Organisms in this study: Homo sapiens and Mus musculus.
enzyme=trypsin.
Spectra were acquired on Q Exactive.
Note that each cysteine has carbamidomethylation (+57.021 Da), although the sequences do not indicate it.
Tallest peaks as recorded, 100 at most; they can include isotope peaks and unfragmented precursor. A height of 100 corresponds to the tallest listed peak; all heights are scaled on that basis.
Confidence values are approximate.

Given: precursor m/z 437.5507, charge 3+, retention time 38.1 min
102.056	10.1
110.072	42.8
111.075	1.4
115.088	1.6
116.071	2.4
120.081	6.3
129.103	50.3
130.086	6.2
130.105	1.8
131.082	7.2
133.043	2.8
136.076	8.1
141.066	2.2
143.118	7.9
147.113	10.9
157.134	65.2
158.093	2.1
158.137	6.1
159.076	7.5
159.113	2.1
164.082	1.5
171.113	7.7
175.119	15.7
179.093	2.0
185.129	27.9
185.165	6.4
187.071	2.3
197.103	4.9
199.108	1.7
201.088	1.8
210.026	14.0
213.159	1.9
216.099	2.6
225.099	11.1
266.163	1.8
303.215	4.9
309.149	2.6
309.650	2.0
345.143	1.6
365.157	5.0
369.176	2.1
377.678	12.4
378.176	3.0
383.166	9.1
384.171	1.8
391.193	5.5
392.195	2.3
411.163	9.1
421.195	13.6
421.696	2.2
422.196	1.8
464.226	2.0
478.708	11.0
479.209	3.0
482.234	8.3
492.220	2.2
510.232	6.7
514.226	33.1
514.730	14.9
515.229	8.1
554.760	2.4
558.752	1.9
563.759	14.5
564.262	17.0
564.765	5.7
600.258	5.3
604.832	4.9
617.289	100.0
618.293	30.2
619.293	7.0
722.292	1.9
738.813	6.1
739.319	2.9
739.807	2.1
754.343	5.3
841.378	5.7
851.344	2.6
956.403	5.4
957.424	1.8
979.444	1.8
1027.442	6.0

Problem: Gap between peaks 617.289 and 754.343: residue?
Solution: The spacing of 137.054 matches histidine (H), whose residue mass is 137.059.

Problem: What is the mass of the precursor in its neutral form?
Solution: 1309.630 Da, found by subtracting 1.00728 from the m/z and multiplying the difference by 3.

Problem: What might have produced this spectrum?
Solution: ALVADSHPESER
Reliability: confident

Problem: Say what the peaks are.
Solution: 102.06 = imm. E, 110.07 = imm. H, 111.08 = imm. H+i, 143.12 = int(VA-28), 157.13 = a2, 158.09 = y1-17, 158.14 = a2+i, 159.08 = int(AD-28), 171.11 = int(VA), 175.12 = y1, 185.13 = b2, 185.17 = int(LV-28), 187.07 = int(AD), 197.10 = int(SH-28), 213.16 = int(LV), 225.10 = int(SH), 309.15 = y5(2+), 309.65 = y5(2+)+i, 377.68 = y6(2+), 378.18 = y6(2+)+i, 391.19 = y3, 392.20 = y3+i, 411.16 = int(ADSH), 421.20 = y7(2+), 421.70 = y7(2+)+i, 422.20 = y7(2+)+2i, 478.71 = y8(2+), 479.21 = y8(2+)+i, 514.23 = y9(2+), 514.73 = y9(2+)+i, 515.23 = y9(2+)+2i, 554.76 = y10-18(2+), 563.76 = y10(2+), 564.26 = y10(2+)+i, 564.77 = y10(2+)+2i, 600.26 = y5-17, 617.29 = y5, 618.29 = y5+i, 619.29 = y5+2i, 754.34 = y6, 841.38 = y7, 956.40 = y8, 1027.44 = y9

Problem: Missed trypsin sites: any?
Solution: Zero.

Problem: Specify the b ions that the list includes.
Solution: b2.